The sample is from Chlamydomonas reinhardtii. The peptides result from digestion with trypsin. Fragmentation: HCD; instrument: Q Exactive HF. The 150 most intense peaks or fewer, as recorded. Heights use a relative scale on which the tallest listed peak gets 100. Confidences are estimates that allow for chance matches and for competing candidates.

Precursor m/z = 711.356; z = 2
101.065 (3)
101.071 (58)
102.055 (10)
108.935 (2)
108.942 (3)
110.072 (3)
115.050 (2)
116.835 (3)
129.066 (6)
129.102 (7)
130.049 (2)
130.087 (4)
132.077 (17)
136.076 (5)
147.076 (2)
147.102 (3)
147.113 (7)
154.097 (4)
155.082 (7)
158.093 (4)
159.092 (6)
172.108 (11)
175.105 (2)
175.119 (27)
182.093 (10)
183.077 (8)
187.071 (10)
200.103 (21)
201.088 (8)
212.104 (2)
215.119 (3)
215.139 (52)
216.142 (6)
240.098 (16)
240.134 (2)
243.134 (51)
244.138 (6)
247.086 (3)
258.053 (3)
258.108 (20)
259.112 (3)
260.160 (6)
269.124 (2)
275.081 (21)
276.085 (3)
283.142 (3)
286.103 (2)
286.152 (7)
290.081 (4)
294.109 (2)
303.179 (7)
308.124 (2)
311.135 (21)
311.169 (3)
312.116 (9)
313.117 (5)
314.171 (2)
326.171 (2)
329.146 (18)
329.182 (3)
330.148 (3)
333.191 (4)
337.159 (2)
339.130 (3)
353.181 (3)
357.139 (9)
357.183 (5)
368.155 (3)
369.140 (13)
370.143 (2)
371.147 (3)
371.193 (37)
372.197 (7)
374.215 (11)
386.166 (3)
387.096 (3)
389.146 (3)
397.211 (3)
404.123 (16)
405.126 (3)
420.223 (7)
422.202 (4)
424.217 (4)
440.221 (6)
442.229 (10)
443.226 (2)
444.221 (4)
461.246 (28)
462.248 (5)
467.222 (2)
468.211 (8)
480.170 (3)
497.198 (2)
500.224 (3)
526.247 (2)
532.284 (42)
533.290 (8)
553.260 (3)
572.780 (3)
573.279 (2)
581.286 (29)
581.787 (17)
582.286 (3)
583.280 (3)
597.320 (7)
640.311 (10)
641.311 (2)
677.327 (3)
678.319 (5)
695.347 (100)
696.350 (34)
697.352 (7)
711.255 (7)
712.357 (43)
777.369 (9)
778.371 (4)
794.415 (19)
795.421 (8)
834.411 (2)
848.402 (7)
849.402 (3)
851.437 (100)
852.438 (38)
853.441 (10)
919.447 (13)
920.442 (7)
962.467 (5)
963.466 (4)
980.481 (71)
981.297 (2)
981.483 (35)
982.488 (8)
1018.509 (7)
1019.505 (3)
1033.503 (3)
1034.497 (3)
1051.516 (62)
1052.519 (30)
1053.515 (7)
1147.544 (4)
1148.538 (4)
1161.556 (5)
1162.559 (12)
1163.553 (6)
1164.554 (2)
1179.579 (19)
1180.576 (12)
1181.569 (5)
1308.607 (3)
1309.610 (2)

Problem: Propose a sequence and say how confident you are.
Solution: LEQAEGVYASAQR (99%)

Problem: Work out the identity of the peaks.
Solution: [(101.071, "immonium Q"), (102.055, "immonium E"), (136.076, "immonium Y"), (158.093, "y(1)-NH3"), (172.108, "int(QA-CO)"), (175.119, "y(1)"), (183.077, "int(AE-H2O)"), (187.071, "int(EG)"), (200.103, "int(QA)"), (201.088, "int(AE)"), (215.139, "a(2)"), (216.142, "a(2) iso1"), (240.098, "int(EQ-H2O)"), (243.134, "b(2)"), (244.138, "b(2) iso1"), (258.108, "int(EQ)"), (259.112, "int(EQ) iso1"), (286.152, "y(2)-NH3"), (303.179, "y(2)"), (311.135, "int(EQA-H2O)"), (329.146, "int(EQA)"), (330.148, "int(EQA) iso1"), (353.181, "b(3)-H2O"), (371.193, "b(3)"), (372.197, "b(3) iso1"), (374.215, "y(3)"), (386.166, "int(QAEG)"), (424.217, "b(4)-H2O"), (442.229, "b(4)"), (444.221, "y(4)-NH3"), (461.246, "y(4)"), (462.248, "y(4) iso1"), (532.284, "y(5)"), (533.290, "y(5) iso1"), (553.260, "b(5)-H2O"), (581.286, "y(11)-H2O++"), (581.787, "y(11)-H2O++ iso1"), (582.286, "y(11)-H2O++ iso2"), (678.319, "y(6)-NH3"), (695.347, "y(6)"), (696.350, "y(6) iso1"), (697.352, "y(6) iso2"), (794.415, "y(7)"), (795.421, "y(7) iso1"), (834.411, "y(8)-NH3"), (851.437, "y(8)"), (852.438, "y(8) iso1"), (853.441, "y(8) iso2"), (962.467, "y(9)-H2O"), (963.466, "y(9)-H2O iso1"), (980.481, "y(9)"), (981.483, "y(9) iso1"), (982.488, "y(9) iso2"), (1033.503, "y(10)-H2O"), (1051.516, "y(10)"), (1052.519, "y(10) iso1"), (1053.515, "y(10) iso2"), (1161.556, "y(11)-H2O"), (1162.559, "y(11)-NH3"), (1163.553, "y(11)-NH3 iso1"), (1164.554, "y(11)-NH3 iso2"), (1179.579, "y(11)"), (1180.576, "y(11) iso1"), (1181.569, "y(11) iso2"), (1308.607, "y(12)"), (1309.610, "y(12) iso1")]

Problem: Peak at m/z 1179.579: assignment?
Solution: mz=1179.579; ion=y(11); description=the last 11 residues (QAEGVYASAQR), charge 1+

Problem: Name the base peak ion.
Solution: m/z 695.347 is due to y(6), that is, the last 6 residues (YASAQR), charge 1+.